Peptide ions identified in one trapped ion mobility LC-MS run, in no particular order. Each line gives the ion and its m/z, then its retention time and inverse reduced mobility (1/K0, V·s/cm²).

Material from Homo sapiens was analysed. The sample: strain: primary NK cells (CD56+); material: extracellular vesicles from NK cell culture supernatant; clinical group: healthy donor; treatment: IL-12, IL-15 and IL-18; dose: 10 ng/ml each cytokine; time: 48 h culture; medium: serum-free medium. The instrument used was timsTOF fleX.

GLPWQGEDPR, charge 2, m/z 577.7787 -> 1/K0 0.883, RT 22.1 min
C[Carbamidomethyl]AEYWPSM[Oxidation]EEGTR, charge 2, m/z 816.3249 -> 1/K0 1.007, RT 19.0 min
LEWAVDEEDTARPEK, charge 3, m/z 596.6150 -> 1/K0 0.855, RT 20.8 min
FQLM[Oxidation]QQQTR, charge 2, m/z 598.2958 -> 1/K0 0.883, RT 11.6 min
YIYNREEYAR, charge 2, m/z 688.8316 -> 1/K0 0.996, RT 10.4 min
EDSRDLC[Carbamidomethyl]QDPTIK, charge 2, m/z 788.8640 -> 1/K0 1.016, RT 12.0 min
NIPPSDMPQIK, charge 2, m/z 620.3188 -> 1/K0 0.914, RT 22.1 min
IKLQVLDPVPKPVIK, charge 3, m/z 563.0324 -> 1/K0 0.862, RT 28.4 min
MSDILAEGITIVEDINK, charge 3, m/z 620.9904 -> 1/K0 0.928, RT 58.1 min
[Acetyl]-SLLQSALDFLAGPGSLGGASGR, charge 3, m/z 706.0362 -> 1/K0 0.992, RT 65.6 min
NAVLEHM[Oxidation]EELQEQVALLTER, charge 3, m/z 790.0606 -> 1/K0 1.028, RT 36.9 min
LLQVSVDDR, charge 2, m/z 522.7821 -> 1/K0 0.868, RT 19.5 min
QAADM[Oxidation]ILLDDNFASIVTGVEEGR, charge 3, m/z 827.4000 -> 1/K0 1.061, RT 55.3 min
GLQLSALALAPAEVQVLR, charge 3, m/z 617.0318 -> 1/K0 0.943, RT 52.0 min
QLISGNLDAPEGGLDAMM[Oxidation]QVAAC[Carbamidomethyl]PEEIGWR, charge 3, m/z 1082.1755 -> 1/K0 1.145, RT 47.4 min
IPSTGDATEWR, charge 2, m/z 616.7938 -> 1/K0 0.895, RT 18.4 min
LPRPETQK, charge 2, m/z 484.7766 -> 1/K0 0.862, RT 7.4 min
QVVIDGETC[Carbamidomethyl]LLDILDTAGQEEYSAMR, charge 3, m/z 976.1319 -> 1/K0 1.114, RT 59.1 min
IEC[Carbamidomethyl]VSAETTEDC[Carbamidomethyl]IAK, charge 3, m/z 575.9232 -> 1/K0 0.875, RT 18.9 min